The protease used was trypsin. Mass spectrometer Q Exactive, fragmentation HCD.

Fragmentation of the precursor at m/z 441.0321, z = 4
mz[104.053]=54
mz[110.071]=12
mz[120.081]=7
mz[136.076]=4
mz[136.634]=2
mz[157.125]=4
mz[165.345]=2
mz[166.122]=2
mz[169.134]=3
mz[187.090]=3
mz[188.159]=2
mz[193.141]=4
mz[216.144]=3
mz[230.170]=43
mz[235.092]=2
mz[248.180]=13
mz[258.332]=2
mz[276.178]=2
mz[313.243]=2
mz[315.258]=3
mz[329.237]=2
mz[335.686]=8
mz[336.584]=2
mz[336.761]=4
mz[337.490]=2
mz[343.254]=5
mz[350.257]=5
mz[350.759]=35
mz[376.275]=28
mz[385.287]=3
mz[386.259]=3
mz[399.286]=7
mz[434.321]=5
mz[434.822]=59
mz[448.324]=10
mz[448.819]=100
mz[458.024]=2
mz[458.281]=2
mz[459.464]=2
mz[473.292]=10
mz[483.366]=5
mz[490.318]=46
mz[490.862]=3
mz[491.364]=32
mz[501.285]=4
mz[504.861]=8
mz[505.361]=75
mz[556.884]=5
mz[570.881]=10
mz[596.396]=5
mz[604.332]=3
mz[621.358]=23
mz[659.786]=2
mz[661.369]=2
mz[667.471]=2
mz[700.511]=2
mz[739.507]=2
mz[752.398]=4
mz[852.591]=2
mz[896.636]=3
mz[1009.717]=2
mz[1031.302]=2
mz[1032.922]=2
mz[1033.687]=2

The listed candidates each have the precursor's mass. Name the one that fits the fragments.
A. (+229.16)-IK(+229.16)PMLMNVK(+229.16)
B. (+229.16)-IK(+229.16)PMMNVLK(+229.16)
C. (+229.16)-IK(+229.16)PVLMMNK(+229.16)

C

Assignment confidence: confident
Fragment annotation: M immonium 104.05; cleaved tag 230.17; a(1) 315.26; b(1) 343.25; b(2)++ 350.76; y(1) 376.28; b(3)++ 399.29; b(4)++ 448.82; y(2)-NH3 473.29; y(2) 490.32; b(5)++ 505.36; b(6)++ 570.88; y(3)-NH3 604.33; y(3) 621.36; int. K(+229.16)PVL 667.47; b(2) 700.51; y(4) 752.40; b(4) 896.64; b(5) 1009.72